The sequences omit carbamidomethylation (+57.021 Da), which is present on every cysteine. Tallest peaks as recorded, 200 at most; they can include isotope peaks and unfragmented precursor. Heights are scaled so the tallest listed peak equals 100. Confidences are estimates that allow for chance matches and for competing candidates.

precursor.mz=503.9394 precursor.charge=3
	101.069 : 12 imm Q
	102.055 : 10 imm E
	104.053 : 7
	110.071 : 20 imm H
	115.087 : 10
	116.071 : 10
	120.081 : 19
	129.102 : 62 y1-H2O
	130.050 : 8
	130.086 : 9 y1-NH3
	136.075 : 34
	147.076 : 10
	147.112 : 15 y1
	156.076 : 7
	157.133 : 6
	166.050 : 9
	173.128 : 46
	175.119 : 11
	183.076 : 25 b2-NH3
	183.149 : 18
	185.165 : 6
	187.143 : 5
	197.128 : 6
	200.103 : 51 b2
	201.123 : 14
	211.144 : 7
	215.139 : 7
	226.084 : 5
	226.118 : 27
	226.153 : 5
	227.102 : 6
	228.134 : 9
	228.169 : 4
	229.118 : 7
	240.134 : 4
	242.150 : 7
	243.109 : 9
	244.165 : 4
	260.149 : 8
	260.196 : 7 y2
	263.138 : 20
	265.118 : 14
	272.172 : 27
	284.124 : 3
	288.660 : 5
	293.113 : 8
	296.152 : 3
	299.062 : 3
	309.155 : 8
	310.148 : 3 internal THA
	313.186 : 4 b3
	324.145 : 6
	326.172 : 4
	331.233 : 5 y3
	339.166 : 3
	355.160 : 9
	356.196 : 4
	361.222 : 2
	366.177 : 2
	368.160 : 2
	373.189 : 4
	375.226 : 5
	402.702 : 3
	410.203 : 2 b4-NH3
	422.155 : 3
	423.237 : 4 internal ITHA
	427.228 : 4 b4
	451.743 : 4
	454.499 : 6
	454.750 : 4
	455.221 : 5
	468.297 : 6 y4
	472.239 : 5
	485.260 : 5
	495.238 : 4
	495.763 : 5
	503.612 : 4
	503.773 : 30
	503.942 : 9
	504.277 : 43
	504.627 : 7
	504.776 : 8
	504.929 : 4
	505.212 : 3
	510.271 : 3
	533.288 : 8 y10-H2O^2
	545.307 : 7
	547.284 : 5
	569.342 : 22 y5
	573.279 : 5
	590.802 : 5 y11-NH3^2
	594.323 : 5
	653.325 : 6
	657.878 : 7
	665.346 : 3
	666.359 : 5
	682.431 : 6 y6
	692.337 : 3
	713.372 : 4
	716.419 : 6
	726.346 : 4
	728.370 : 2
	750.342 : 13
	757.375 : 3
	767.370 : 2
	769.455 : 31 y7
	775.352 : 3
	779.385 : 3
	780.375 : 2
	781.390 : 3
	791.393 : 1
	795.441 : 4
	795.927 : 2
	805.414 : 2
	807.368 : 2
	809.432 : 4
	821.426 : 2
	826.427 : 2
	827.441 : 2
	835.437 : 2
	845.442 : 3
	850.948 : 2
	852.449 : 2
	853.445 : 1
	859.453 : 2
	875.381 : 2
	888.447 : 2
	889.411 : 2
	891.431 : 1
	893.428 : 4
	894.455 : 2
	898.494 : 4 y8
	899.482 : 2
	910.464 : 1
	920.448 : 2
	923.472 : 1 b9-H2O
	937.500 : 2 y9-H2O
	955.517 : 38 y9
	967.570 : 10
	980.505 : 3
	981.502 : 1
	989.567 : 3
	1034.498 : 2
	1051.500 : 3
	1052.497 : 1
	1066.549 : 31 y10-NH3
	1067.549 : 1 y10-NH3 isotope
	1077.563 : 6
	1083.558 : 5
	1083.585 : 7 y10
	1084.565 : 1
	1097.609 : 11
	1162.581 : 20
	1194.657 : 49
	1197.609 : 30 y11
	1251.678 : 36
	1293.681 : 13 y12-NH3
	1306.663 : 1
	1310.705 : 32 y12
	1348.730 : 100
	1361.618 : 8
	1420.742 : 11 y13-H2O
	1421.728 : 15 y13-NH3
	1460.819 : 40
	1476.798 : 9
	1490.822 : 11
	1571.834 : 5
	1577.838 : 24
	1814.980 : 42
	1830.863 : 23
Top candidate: AQINQGESITHALK
How sure: very high
Also possible: none found
Mods: none; Formula: C64H108N20O22; Share of listed intensity explained: 30%; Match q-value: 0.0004; Source protein: Adenylyl cyclase-associated protein 1 (Cap1, P40124); Species: Mus musculus; Residues whose order the peaks leave open: A1-Q2

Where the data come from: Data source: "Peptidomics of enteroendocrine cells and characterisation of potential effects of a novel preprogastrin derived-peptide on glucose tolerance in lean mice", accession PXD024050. Origin (species): Mus musculus. Undigested sample; no protease applied. Instrument | Q Exactive.